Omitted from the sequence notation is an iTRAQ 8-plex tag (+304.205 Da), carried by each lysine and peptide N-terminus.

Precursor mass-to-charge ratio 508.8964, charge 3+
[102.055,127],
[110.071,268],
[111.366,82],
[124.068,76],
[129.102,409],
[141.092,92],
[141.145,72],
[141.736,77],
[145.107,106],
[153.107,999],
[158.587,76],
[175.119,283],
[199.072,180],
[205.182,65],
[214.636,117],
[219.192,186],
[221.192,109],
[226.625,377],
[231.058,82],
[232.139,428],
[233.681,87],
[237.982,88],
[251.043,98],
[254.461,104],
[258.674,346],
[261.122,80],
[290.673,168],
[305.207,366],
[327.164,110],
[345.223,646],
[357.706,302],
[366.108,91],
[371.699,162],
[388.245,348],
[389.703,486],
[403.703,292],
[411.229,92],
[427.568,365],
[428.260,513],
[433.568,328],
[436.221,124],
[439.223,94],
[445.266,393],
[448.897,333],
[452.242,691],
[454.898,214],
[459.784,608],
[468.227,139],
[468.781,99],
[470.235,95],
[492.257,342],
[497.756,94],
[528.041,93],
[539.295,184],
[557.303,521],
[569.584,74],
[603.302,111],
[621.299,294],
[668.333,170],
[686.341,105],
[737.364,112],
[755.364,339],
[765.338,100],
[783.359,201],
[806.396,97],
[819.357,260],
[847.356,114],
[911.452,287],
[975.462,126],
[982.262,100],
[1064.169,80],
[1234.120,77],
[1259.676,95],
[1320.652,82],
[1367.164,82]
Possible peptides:
* M[Oxidation]GVS[Phospho]EEM[Oxidation]LGR, 99%
PTMs: oxidation on M1, phosphorylation on S4 and oxidation on M7 | Chemical formula: C51[13C]7H102N16[15N]O24PS2 | Calculated mass: 1523.6668 Da | Mass error: +0.4 ppm | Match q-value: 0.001 | Organism: Phaeodactylum tricornutum
Marked peaks: {"102.055": "imm(E)", "175.119": "y1", "232.139": "y2", "345.223": "y3", "428.260": "y4-CH4SO", "445.266": "b2-CH4SO", "452.242": "b1", "492.257": "y4", "557.303": "y5-CH4SO", "621.299": "y5", "686.341": "y6-CH4SO", "806.396": "b5-H3PO4", "819.357": "y7-H3PO4"}

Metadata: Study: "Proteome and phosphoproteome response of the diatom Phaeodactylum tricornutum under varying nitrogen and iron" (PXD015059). Source organism: Phaeodactylum tricornutum. Recorded for this sample: material: cells. Protease for the digest: trypsin. MS used: LTQ Orbitrap Velos.